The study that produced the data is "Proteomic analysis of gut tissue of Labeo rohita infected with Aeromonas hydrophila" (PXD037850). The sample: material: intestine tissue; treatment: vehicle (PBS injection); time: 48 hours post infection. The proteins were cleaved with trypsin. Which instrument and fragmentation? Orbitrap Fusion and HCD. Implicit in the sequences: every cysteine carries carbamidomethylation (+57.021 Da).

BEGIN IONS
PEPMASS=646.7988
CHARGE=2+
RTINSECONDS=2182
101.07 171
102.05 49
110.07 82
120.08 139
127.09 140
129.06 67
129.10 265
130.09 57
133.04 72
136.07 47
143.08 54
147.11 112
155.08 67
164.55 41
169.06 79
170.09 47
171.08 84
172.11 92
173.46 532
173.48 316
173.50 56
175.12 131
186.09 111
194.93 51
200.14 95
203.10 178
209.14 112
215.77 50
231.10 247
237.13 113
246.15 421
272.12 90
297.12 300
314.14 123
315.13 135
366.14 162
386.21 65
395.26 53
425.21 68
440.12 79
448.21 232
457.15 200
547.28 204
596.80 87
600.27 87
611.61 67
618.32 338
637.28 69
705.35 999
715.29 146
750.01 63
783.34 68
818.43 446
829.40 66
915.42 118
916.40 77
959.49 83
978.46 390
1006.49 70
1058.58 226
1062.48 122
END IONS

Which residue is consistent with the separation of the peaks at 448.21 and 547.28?
Gap 99.07: valine (V), residue mass 99.07.

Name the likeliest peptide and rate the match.
EGQCLSAVSDAR, firm

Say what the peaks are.
175.12 y1, 246.15 y2, 448.21 y4, 547.28 y5, 618.32 y6, 705.35 y7, 818.43 y8, 978.46 y9, 315.13 b3, 169.06 b2-H2O, 297.12 b3-H2O, 457.15 b4-H2O, 102.05 a1, 186.09 internal-GQ, 101.07 imm. Q, 133.04 imm. C(cam)

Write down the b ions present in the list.
b3.

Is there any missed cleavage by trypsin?
It has none.

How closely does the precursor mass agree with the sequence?
With a calculated m/z of 646.7986, the error comes to +0.3 ppm.

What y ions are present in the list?
y1, y2, y4, y5, y6, y7, y8 and y9.